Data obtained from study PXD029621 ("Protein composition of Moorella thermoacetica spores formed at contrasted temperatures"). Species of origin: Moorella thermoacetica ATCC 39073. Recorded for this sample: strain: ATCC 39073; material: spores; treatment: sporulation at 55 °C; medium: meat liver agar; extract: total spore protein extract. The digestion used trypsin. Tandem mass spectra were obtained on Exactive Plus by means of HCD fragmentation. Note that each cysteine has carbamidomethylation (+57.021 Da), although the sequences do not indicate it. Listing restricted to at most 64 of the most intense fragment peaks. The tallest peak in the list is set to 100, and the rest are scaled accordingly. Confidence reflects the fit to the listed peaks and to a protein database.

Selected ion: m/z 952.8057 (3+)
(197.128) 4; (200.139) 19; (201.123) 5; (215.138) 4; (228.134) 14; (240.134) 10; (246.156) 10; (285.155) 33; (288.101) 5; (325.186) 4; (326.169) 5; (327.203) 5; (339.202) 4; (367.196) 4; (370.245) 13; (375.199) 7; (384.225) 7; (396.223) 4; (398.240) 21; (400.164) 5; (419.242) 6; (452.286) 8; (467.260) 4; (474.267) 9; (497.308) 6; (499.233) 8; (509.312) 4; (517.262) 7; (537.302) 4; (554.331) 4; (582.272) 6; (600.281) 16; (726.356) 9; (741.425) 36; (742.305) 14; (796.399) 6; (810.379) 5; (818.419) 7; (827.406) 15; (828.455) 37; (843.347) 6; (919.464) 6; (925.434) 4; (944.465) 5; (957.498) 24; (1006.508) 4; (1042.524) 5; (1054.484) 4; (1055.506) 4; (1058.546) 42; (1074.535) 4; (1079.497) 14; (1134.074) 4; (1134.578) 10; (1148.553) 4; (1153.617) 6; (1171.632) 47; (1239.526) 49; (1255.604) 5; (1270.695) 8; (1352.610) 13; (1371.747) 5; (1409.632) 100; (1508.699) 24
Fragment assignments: 246.156 is y2 +AR, 375.199 is y3 +E, 474.267 is y4 +V, 741.425 is y7 +PAV, 828.455 is y8 +S, 957.498 is y9 +E, 1058.546 is y10 +T, 1171.632 is y11 +L, 1270.695 is y12 +V, 1371.747 is y13 +T, 228.134 is b2 +NL, 325.186 is b3 +P, 396.223 is b4 +A, 467.260 is b5 +A, 726.356 is b7 +CV, 827.406 is b8 +T, 1153.617 is y11-H2O, 810.379 is b8-NH3, 1006.508 is b10-NH3, 200.139 is a2, 197.128 is int PV, 201.123 is int VT, 215.138 is int LT, 240.134 is int PAA, 326.169 is int PVE, 400.164 is int PAAC, 499.233 is int PAACV, 600.281 is int PAACVT
Proposed sequence: NLPAACVTPVEEGM[Oxidation]TVLTESPAVVEAR
Est. probability: 0.99
Other possibilities: n/a
Modified residues: oxidation on M14; Molecular formula: C121H202N32O43S2; Theoretical neutral mass: 2855.4045 Da; Matched intensity: 46%; Source protein: Ferredoxin (Moth_1888, Q2RHA1); Taxon: Moorella thermoacetica; Precursor neutral mass: 2855.395 Da; Order taken from the database: N1-L2, C6-V7, P9-M14, P21-V23, A26-R27
Probably mixed in: GINLVGICCTGNEVLMR, charge 2, m/z 953.47; its peaks: 285.155 is b3, 398.240 is b4, 419.242 is y3, 497.308 is b5, 554.331 is b6, 818.419 is y7, 919.464 is y8, 1079.497 is y9, 1239.526 is y10, 1352.610 is y11, 1409.632 is y12, 1508.699 is y13